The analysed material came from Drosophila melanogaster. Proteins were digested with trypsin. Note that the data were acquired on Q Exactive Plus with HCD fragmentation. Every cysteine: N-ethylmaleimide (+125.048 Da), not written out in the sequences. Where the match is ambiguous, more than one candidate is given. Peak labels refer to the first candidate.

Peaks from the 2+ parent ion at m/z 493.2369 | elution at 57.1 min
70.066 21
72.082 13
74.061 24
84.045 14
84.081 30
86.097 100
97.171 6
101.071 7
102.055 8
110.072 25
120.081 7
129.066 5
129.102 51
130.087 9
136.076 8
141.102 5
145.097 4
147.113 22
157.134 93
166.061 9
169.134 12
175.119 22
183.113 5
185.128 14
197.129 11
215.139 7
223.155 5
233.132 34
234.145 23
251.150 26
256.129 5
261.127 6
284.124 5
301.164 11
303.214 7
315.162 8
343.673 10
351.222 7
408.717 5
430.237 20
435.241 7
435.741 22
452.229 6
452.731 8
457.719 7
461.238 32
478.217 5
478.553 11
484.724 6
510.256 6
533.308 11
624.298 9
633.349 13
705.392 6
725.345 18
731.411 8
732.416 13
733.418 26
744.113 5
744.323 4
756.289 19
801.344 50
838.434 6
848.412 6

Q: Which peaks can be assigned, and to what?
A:
  147.113 y1 +K
  234.145 y2 +S
  510.256 y4 +FE
  624.298 y5 +N
  725.345 y6 +T
  838.434 y7 +L
  261.127 b2 +M[Oxidation]L
  129.102 y1-H2O
  130.087 y1-NH3
  197.129 b2-CH4SO
  233.132 a2
  461.238 precursor-CH4SO++
  484.724 precursor-NH3++
  74.061 imm. T
  84.045 imm. E-H2O
  84.081 imm. K-NH3
  86.097 imm. L/I
  102.055 imm. E
  120.081 imm. F

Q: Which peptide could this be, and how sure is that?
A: M[Oxidation]LTNFESK
How sure: 99%
Other contenders: none

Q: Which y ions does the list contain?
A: y1, y2, y4, y5, y6 and y7.

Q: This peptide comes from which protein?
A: Coatomer subunit alpha (alphaCOP, O77285), residues 1 to 8.

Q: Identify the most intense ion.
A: What appears at m/z 86.097 is imm. L/I, namely the immonium ion of leucine or isoleucine.